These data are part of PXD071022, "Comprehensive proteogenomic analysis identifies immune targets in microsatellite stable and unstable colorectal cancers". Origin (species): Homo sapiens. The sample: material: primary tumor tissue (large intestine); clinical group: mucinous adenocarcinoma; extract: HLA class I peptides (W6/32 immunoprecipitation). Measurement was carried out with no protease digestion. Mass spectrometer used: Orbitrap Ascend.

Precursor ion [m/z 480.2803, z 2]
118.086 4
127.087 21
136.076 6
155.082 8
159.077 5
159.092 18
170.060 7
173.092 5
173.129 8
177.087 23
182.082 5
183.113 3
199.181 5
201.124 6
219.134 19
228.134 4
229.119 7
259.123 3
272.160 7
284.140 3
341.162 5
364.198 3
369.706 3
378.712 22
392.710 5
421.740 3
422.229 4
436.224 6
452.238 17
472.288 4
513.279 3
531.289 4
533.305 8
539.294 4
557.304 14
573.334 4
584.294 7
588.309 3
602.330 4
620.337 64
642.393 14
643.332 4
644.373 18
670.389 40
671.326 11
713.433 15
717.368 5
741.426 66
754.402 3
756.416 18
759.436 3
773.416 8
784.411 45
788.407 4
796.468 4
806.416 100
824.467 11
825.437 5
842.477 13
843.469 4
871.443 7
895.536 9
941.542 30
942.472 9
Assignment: LSALERATV [50%]; or LASERAITV [40%]
Identified fragments, taking the likeliest candidate: 118.086 y1+; 219.134 y2+; 759.436 y7+; 201.124 b2+; 272.160 b3+; 670.389 b6+; 741.426 b7+; 842.477 b8+; 421.740 b8++; 557.304 y5-H2O+; 183.113 b2-H2O+; 824.467 b8-H2O+; 173.129 a2+; 642.393 a6+; 713.433 a7+
Probably mixed in: GPWSRSLSA, 2+, precursor 480.75. Ions: 155.082 b2+; 177.087 y2+; 341.162 b3+; 533.305 y5+; 584.294 b5+; 620.337 y6+; 671.326 b6+; 784.411 b7+; 806.416 y7+; 871.443 b8+